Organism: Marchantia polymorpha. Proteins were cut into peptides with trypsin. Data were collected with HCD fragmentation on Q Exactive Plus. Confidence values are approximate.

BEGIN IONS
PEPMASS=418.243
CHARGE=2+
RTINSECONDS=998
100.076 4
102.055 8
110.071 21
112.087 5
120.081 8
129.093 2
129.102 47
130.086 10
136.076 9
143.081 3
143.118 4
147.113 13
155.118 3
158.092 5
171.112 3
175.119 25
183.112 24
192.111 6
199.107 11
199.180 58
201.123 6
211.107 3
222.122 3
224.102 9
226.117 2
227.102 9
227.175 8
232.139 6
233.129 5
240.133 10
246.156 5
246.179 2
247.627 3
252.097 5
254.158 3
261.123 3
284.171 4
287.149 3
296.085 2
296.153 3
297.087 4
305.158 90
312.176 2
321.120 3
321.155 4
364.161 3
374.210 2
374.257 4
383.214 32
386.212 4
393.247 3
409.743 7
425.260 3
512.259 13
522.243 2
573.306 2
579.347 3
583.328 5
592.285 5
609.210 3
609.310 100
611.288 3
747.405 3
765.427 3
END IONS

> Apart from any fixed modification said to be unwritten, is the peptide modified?
None.

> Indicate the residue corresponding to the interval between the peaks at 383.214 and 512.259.
Observed 129.045, residue mass 129.043, matched to glutamate (E).

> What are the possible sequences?
LIPEHAR
Estimated confidence: 99%
Not ruled out: none in contention

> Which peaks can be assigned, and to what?
175.119: y1, 246.156: y2, 383.214: y3, 512.259: y4, 609.310: y5, 305.158: y5(2+), 227.175: b2, 158.092: y1-NH3, 247.627: y4-H2O(2+), 592.285: y5-NH3, 296.153: y5-H2O(2+), 199.180: a2, 199.107: int. PE-CO, 227.102: int. PE, 364.161: int. PEH, 102.055: imm E, 110.071: imm H, 112.087: imm R-NH3

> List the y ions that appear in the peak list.
y1, y2, y3, y4 and y5.

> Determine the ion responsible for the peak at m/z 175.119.
Peak at m/z 175.119, assigned y1: the last residue (R), charge 1+.

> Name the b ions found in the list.
b2.

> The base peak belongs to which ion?
Peak at m/z 609.310, assigned y5: the last 5 residues (PEHAR), charge 1+.